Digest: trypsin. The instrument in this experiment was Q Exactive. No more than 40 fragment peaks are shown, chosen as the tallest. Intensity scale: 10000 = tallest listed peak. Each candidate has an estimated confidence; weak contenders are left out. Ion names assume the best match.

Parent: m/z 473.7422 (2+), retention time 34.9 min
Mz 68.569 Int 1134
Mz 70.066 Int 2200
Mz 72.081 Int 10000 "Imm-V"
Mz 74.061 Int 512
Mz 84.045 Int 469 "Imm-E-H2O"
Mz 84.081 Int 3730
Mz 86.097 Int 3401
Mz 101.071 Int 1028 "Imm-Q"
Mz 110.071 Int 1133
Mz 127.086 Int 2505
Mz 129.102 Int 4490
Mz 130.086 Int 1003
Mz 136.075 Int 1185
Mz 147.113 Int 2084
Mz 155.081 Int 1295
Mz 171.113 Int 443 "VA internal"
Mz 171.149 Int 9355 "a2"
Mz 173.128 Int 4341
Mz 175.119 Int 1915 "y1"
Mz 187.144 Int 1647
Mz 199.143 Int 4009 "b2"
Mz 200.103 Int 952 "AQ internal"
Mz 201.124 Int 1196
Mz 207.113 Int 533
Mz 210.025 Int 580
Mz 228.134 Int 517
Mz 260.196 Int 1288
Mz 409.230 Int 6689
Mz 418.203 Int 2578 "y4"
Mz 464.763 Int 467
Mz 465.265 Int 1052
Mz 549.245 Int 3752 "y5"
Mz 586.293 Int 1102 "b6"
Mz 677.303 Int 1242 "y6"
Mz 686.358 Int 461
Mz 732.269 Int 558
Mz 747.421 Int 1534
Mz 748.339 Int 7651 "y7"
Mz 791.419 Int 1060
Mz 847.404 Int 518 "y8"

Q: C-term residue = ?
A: Arginine, i.e. R.

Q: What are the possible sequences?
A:
  VVAQMGGER [confident, 99%]

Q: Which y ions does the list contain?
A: y1, y4, y5, y6, y7 and y8.